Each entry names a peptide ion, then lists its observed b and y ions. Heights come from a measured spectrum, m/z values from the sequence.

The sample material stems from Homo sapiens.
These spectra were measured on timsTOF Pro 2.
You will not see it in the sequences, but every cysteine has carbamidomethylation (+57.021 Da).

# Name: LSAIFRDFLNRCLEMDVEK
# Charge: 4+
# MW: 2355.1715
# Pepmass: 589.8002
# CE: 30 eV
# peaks
375.22 62.2% [y3] | 385.24 55.0% [b4] | 490.25 71.4% [y4] | 589.32 100.0% [b10^2] | 590.28 54.3% [y9^2] | 621.29 55.7% [y5] | 647.30 80.7% [y10^2] | 750.33 66.4% [y6]
777.38 98.6% [y12^2] | 868.45 54.3% [b14^2] | 1041.02 22.1% [b17^2]
END

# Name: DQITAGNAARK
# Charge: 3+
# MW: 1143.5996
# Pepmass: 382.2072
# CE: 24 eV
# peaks
303.21 9.8% [y2] | 308.68 44.6% [y6^2] | 344.20 45.8% [y7^2] | 374.25 38.8% [y3] | 394.72 57.2% [y8^2] | 445.29 17.5% [y4] | 451.26 42.8% [y9^2] | 559.33 27.1% [y5]
616.35 85.8% [y6] | 687.39 100.0% [y7] | 788.44 21.5% [y8] | 1029.58 12.9% [y10]
END

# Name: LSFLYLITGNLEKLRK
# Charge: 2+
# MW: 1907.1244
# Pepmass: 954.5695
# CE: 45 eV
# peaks
544.39 85.0% [y4] | 624.34 50.0% [b5] | 673.44 62.5% [y5] | 737.42 60.0% [b6] | 786.52 61.7% [y6] | 951.55 100.0% [b8] | 957.58 87.5% [y8] | 1058.63 58.3% [y9]
1171.72 72.5% [y10] | 1235.70 59.2% [b11]
END

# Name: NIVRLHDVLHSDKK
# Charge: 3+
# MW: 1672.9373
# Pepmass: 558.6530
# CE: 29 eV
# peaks
275.21 77.4% [y2] | 307.67 51.6% [y5^2] | 327.20 54.7% [b3] | 367.23 59.7% [b6^2] | 390.23 48.4% [y3] | 413.74 40.3% [y7^2] | 424.74 100.0% [b7^2] | 471.26 67.4% [y8^2]
474.27 62.9% [b8^2] | 477.27 23.1% [y4] | 483.30 38.0% [b4] | 530.82 32.6% [b9^2] | 539.79 56.5% [y9^2] | 596.33 48.0% [y10^2] | 596.39 38.0% [b5] | 599.35 48.0% [b10^2]
614.33 41.2% [y5] | 642.86 83.7% [b11^2] | 674.38 20.8% [y11^2] | 700.38 37.5% [b12^2] | 723.91 37.5% [y12^2] | 727.41 52.5% [y6] | 733.45 32.1% [b6] | 764.42 35.3% [b13^2]
780.45 32.6% [y13^2] | 826.48 28.5% [y7] | 848.47 49.8% [b7] | 941.51 55.2% [y8] | 947.54 24.0% [b8] | 1060.63 21.3% [b9] | 1191.65 19.0% [y10]
END

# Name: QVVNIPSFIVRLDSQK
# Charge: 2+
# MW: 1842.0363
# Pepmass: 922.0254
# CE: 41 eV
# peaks
327.20 75.9% [b3] | 362.20 43.1% [y3] | 441.25 50.8% [b4] | 554.33 100.0% [b5] | 590.31 53.3% [y5] | 1097.64 42.6% [b10] | 1192.67 36.9% [y10] | 1289.72 92.8% [y11]
1402.81 39.0% [y12] | 1481.85 5.1% [b13] | 1516.85 27.7% [y13]
END

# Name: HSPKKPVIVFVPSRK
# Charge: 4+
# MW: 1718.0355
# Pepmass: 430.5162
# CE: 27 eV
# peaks
225.10 36.9% [b2] | 303.21 23.2% [y2] | 322.15 7.0% [b3] | 390.25 25.2% [y3] | 444.28 36.4% [b8^2] | 450.25 17.0% [b4] | 487.30 100.0% [y4] | 493.81 75.4% [b9^2]
567.35 20.5% [b10^2] | 571.36 20.2% [y10^2] | 578.34 20.2% [b5] | 586.37 31.4% [y5] | 733.44 33.4% [y6] | 791.50 18.8% [y14^2] | 832.50 29.9% [y7] | 887.55 8.2% [b8]
945.59 21.7% [y8] | 986.61 14.1% [b9]
END

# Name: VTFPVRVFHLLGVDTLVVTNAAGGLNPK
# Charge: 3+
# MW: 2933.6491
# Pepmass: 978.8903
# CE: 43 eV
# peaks
358.21 42.8% [y3] | 471.29 41.5% [y4] | 542.31 61.0% [b9^2] | 585.34 38.4% [y6] | 656.37 45.3% [y7] | 727.41 40.9% [y8] | 733.44 25.1% [b13^2] | 813.45 57.9% [y17^2]
841.45 34.0% [y9] | 841.47 45.3% [b15^2] | 869.99 15.1% [y18^2] | 898.02 78.0% [b16^2] | 942.50 57.2% [y10] | 947.55 100.0% [b17^2] | 997.09 67.3% [b18^2] | 1041.57 38.4% [y11]
1047.61 65.4% [b19^2] | 1140.15 20.1% [b21^2] | 1140.64 23.9% [y12] | 1196.69 51.6% [b10] | 1253.72 9.4% [y13] | 1354.77 13.8% [y14] | 1469.80 30.2% [y15] | 1580.89 45.3% [b14]
END

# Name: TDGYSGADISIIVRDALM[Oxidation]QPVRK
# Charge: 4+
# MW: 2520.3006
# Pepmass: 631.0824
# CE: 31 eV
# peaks
217.08 81.4% [b2] | 274.10 97.4% [b3] | 499.34 46.9% [y4] | 524.20 48.5% [b5] | 581.22 75.8% [b6] | 664.88 42.3% [y11^2] | 721.42 80.4% [y12^2] | 767.28 30.4% [b8]
774.43 40.7% [y6] | 777.96 100.0% [y13^2] | 821.48 64.9% [y14^2] | 878.02 78.9% [y15^2] | 887.51 37.6% [y7] | 935.53 56.7% [y16^2] | 967.40 31.4% [b10] | 971.05 42.3% [y17^2]
999.56 18.0% [y18^2] | 1043.08 65.5% [y19^2]
END

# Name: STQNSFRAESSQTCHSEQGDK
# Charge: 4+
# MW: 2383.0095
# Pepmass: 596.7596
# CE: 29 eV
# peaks
319.16 39.5% [y3] | 400.68 55.6% [y7^2] | 480.70 75.5% [y8^2] | 511.24 52.2% [b9^2] | 518.22 51.1% [b5] | 531.22 55.0% [y9^2] | 576.26 63.3% [y5] | 598.27 100.0% [b11^2]
638.76 36.7% [y11^2] | 663.29 7.2% [y6] | 682.28 74.5% [y12^2] | 746.80 67.2% [y13^2] | 782.32 68.9% [y14^2] | 800.35 78.9% [y7] | 821.39 55.0% [b7] | 904.88 88.3% [b16^2]
960.38 62.8% [y8] | 1061.43 54.4% [y9]
END

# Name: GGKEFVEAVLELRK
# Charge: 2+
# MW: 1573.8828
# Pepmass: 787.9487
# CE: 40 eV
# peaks
243.15 67.2% [b3] | 372.19 84.0% [b4] | 416.30 80.0% [y3] | 519.26 52.0% [b5] | 545.34 80.8% [y4] | 618.32 78.4% [b6] | 658.42 100.0% [y5] | 747.37 66.4% [b7]
757.49 64.8% [y6] | 818.40 75.2% [b8] | 828.53 42.4% [y7] | 917.47 63.2% [b9] | 957.57 82.4% [y8] | 1030.56 7.2% [b10] | 1056.64 60.8% [y9] | 1159.60 97.6% [b11]
1203.71 38.4% [y10] | 1272.68 15.2% [b12] | 1332.75 16.0% [y11]
END

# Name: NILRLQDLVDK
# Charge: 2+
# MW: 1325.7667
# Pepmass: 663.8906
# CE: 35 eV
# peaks
262.14 49.0% [y2] | 361.21 48.2% [y3] | 474.29 63.6% [y4] | 589.32 53.9% [y5] | 610.40 46.1% [b5] | 717.38 50.3% [y6] | 830.46 15.4% [y7] | 853.49 100.0% [b7]
966.57 28.7% [b8] | 1065.64 86.0% [b9] | 1099.65 37.1% [y9] | 1180.67 31.5% [b10]
END

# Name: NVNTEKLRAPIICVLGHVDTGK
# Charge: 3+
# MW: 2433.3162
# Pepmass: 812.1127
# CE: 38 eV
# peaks
328.16 100.0% [b3] | 656.34 59.3% [y6] | 713.36 68.2% [y7] | 799.43 64.5% [b7] | 826.44 66.7% [y8] | 861.49 70.4% [b15^2] | 955.53 57.0% [b8] | 1003.56 40.7% [y18^2]
1111.11 46.7% [y20^2] | 1479.80 27.4% [y14]
END

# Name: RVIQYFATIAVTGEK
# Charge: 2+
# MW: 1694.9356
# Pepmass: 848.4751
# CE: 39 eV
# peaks
333.18 91.2% [y3] | 434.22 48.5% [y4] | 497.32 31.6% [b4] | 533.29 33.9% [y5] | 604.33 100.0% [y6] | 818.46 63.7% [y8] | 878.49 46.2% [b7] | 889.50 59.1% [y9]
979.54 30.4% [b8] | 1092.62 36.3% [b9] | 1262.73 31.6% [b11] | 1363.77 50.9% [b12] | 1549.84 32.2% [b14]
END

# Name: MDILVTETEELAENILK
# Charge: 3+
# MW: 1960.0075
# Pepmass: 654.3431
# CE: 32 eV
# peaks
247.07 100.0% [b2] | 360.16 79.1% [b3] | 572.31 62.9% [b5] | 580.31 82.9% [y10^2] | 616.37 87.6% [y5] | 687.40 41.0% [y6] | 800.49 62.9% [y7] | 802.40 22.9% [b7]
903.45 79.1% [b8] | 929.53 82.9% [y8] | 1058.57 49.5% [y9]
END